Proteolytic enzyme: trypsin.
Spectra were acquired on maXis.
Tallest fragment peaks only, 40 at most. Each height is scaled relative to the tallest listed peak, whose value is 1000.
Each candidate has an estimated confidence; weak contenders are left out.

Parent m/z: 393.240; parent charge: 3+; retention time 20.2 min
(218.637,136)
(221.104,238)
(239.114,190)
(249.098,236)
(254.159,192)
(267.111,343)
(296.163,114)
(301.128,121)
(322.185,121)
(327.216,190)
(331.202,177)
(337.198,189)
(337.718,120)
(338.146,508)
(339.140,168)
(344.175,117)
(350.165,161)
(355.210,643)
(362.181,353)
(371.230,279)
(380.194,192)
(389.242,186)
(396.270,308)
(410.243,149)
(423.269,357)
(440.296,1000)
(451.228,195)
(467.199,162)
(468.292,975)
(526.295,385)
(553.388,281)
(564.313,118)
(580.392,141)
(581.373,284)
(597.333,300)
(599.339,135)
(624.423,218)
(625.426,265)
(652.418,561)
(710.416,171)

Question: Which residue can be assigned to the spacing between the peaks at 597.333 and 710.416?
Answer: Measured gap 113.083 versus residue mass 113.084: a match to leucine or isoleucine (L/I).

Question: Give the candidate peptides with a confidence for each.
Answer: RPTILAHEIK
Certainty: high, 99%

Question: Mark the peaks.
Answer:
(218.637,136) [?]
(221.104,238) [?]
(239.114,190) [?]
(249.098,236) [?]
(254.159,192) [b2]
(267.111,343) [?]
(296.163,114) [?]
(301.128,121) [?]
(322.185,121) [internal-LAH]
(327.216,190) [a3]
(331.202,177) [?]
(337.198,189) [b3-H2O]
(337.718,120) [?]
(338.146,508) [internal-AHE]
(339.140,168) [?]
(344.175,117) [?]
(350.165,161) [?]
(355.210,643) [b3]
(362.181,353) [internal-HEI-H2O]
(371.230,279) [y3-H2O]
(380.194,192) [internal-HEI]
(389.242,186) [y3]
(396.270,308) [?]
(410.243,149) [?]
(423.269,357) [?]
(440.296,1000) [a4]
(451.228,195) [internal-LAHE]
(467.199,162) [?]
(468.292,975) [b4]
(526.295,385) [y4]
(553.388,281) [?]
(564.313,118) [?]
(580.392,141) [?]
(581.373,284) [b5]
(597.333,300) [y5]
(599.339,135) [?]
(624.423,218) [?]
(625.426,265) [?]
(652.418,561) [b6]
(710.416,171) [y6]

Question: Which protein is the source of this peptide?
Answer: Beta-adaptin-like protein B (BETAB-AD, Q9SUS3), residues 313 to 322; number of other genes with the same peptide: 5.

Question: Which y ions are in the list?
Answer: y3, y4, y5 and y6.

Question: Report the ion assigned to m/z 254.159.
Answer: The m/z 254.159 peak is b2, meaning the first 2 residues (RP), charge 1+.

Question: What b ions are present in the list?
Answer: b2, b3, b4, b5 and b6.